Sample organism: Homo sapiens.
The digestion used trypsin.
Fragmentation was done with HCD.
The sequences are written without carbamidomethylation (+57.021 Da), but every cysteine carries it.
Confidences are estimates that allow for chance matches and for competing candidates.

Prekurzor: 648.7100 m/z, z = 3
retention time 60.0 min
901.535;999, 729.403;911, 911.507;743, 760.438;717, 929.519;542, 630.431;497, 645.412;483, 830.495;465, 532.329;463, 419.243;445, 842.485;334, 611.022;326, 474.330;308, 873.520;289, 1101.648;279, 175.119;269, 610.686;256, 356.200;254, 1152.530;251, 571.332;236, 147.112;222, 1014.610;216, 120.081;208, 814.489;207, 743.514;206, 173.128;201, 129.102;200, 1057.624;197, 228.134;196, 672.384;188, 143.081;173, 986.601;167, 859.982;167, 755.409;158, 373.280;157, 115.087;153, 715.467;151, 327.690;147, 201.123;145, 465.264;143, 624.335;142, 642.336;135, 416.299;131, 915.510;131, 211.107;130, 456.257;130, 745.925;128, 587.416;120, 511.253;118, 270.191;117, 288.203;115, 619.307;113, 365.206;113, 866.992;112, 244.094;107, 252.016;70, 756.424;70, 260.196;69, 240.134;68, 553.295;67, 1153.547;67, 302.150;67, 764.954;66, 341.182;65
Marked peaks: 147.112 [y1 +K], 260.196 [y2 +L], 373.280 [y3 +L], 474.330 [y4 +T], 587.416 [y5 +I], 715.467 [y6 +Q], 830.495 [y7 +D], 901.535 [y8 +A], 1014.610 [y9 +I], 1101.648 [y10 +S], 760.438 [y14^2], 270.191 [b2 +RL], 571.332 [b5 +PGF], 672.384 [b6 +T], 729.403 [b7 +G], 365.206 [b7^2], 842.485 [b8 +L], 929.519 [b9 +S], 465.264 [b9^2], 129.102 [y1-H2O], 175.119 [b3-H2O^2], 327.690 [b6-H2O^2], 356.200 [b7-H2O^2], 911.507 [b9-H2O], 456.257 [b9-H2O^2], 814.489 [a8], 173.128 [int LS-CO], 201.123 [int LS], 244.094 [int DQ], 302.150 [int PGF], 120.081 [imm(F)]
Putative peptide: RLPGFTGLSIADQITLLK via the M+1 peak
Conf.: 0.90
Backbone bonds with an ion: 15 of 17
Protein: Retinoic acid receptor gamma (RARG, P13631)
Species: Homo sapiens
Stretches of unproven order: R1-L2, P3-G4